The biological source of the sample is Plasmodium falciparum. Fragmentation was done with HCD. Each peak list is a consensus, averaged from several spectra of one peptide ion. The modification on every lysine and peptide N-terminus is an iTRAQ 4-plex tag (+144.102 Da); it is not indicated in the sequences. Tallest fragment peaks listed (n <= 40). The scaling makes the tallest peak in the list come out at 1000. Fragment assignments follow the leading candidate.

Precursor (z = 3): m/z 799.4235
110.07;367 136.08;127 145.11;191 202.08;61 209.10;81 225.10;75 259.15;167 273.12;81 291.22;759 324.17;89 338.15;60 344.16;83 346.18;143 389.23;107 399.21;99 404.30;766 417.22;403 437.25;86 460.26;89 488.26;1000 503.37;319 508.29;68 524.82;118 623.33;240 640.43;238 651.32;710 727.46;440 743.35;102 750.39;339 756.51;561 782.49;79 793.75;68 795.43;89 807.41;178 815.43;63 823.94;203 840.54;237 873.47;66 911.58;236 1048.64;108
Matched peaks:
110.07	H immonium
136.08	Y immonium
145.11	intact tag
202.08	SN internal
209.10	HA internal
225.10	SH internal
259.15	b1
291.22	y1
324.17	SHV internal
338.15	EHA internal
346.18	b2
389.23	a3
399.21	b3-H2O
404.30	y2
417.22	b3
437.25	ISHV internal
460.26	a4
488.26	b4
503.37	y3
524.82	y8²⁺
623.33	a5
640.43	y4
651.32	b5
727.46	y5
743.35	b13²⁺
750.39	b6
793.75	p-NH3³⁺
795.43	y13²⁺
807.41	b7
815.43	y14-NH3²⁺
823.94	y14²⁺
840.54	y6
873.47	y15²⁺
911.58	y7
1048.64	y8
Potential peptides:
- NSAAYVGPSNNEHAISHVLK (prob. 99%)
Monoisotopic mass: 2395.2488 Da
Bond coverage: 15 of 19